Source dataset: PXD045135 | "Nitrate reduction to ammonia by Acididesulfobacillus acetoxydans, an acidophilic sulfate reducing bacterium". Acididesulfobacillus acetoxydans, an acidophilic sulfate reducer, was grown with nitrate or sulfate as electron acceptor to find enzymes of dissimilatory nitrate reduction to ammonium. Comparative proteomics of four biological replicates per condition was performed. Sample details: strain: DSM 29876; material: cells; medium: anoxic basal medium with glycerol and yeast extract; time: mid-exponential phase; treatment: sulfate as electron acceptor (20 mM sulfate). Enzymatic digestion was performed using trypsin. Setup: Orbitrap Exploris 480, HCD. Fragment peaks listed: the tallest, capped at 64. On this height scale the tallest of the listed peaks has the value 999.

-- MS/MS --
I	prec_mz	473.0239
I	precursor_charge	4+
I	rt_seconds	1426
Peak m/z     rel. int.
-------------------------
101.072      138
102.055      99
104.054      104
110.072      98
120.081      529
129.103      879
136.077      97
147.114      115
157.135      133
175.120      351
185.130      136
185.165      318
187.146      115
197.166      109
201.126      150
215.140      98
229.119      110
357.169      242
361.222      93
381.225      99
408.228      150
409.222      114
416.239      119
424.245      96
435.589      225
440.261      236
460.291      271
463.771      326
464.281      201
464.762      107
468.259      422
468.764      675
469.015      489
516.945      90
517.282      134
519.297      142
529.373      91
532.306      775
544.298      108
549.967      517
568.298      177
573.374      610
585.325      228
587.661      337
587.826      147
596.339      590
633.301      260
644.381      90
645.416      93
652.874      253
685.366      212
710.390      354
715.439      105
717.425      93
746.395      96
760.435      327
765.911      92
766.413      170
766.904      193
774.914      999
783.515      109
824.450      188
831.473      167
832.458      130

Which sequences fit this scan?
1. KLVEDLQKLRQEAYR (prob. 0.99)

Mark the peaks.
imm(Q) (101.07); imm(E) (102.06); imm(Y) (136.08); y1+ (175.12); internal VE-CO (201.13); internal VE (229.12); y3+ (409.22); y10+++ (435.59); y7++ (468.26); parent-NH3++++ (468.76); parent-NH3++++ iso1 (469.02); y12+++ (516.95); y12+++ iso1 (517.28); y8++ (532.31); y13+++ (549.97); b5-NH3+ (568.30); b5+ (585.33); y14+++ (587.66); y9-NH3++ (587.83); y9++ (596.34); y10++ (652.87); y11++ (710.39); y12-H2O++ (765.91); y12-H2O++ iso1 (766.41); y12++ (774.91); y13++ (824.45)

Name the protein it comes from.
Control of competence regulator ComK, YlbF/YmcA (DEACI_0469, A0A8S0X373), residues 42 to 56.

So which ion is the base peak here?
The annotation at m/z 774.914 is y12++, which stands for the last 12 residues (EDLQKLRQEAYR), charge 2+.

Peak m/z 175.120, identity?
At m/z 175.120 the ion is y1+, which denotes the last residue (R), charge 1+.

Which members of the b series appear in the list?
b5.